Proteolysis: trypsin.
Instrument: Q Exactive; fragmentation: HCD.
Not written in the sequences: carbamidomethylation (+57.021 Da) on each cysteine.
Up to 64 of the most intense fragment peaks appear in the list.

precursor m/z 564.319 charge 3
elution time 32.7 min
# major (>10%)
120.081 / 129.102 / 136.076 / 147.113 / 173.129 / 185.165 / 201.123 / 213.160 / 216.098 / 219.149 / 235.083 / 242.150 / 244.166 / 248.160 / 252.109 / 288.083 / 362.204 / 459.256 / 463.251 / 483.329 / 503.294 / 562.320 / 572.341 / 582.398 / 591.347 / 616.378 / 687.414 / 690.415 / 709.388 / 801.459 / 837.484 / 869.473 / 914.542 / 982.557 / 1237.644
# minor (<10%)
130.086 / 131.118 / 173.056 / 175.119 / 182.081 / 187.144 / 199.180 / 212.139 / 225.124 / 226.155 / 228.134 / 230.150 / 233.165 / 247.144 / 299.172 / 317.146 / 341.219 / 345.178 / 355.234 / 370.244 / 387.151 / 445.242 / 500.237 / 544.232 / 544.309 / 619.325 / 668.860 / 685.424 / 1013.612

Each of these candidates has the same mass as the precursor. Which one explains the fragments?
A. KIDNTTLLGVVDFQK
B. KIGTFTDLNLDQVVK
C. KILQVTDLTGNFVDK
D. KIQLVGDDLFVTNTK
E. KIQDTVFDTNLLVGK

D fits best. The counts of b and y ions that match are 1 for A, 2 for B, 3 for C, 11 for D and 2 for E.

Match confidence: confident
Peaks accounted for: 147.113 -> y1, 248.160 -> y2, 362.204 -> y3, 463.251 -> y4, 562.320 -> y5, 709.388 -> y6, 370.244 -> b3, 483.329 -> b4, 582.398 -> b5, 869.473 -> b8, 982.557 -> b9, 129.102 -> y1-18, 130.086 -> y1-17, 230.150 -> y2-18, 345.178 -> y3-17, 445.242 -> y4-18, 544.309 -> y5-18, 233.165 -> b4-18^2, 173.056 -> internal GD, 173.129 -> internal VT-28, 185.165 -> internal LV-28, 201.123 -> internal VT, 213.160 -> internal LV, 216.098 -> internal TN, 219.149 -> internal FV-28, 242.150 -> internal IQ, 247.144 -> internal FV, 288.083 -> internal GDD, 317.146 -> internal TNT, 341.219 -> internal QLV, 355.234 -> internal IQL, 387.151 -> internal VGDD, 120.081 -> imm(F)